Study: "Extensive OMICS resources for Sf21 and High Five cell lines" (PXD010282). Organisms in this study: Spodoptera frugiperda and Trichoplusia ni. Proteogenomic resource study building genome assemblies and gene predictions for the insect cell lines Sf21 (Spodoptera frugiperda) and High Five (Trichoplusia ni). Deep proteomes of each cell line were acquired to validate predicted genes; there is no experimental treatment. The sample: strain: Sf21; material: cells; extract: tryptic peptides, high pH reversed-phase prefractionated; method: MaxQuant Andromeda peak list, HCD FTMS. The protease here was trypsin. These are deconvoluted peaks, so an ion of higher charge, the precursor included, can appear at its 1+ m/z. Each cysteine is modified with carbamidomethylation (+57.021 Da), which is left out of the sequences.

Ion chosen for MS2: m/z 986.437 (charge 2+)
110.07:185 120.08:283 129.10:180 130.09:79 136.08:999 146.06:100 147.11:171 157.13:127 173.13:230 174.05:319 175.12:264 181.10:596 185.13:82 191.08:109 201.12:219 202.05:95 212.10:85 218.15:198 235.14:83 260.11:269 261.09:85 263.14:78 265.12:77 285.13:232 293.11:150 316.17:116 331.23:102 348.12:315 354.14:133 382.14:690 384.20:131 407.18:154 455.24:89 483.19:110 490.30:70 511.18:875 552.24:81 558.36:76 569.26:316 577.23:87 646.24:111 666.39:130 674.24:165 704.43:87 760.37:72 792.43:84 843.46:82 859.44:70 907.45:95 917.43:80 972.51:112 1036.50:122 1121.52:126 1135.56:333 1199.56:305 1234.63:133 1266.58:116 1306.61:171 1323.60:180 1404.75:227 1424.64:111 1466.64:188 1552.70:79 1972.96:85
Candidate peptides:
1. VCFVCGGAGFSEYYTVR, probability 0.90
PTMs: only the fixed ones | Chemical formula: C88H126N22O26S2 | Explained intensity: 21% | Bond coverage: 7 of 16 | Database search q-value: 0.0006 | Order taken from the database: V1-C2, G6-A8, G9-F10, S11-V16
Interpreted peaks:
imm(F)	120.08
imm(Y)	136.08
y1	175.12
b2	260.11
b3	407.18
y7	917.43
y9	1121.52
y12	1306.61
y13	1466.64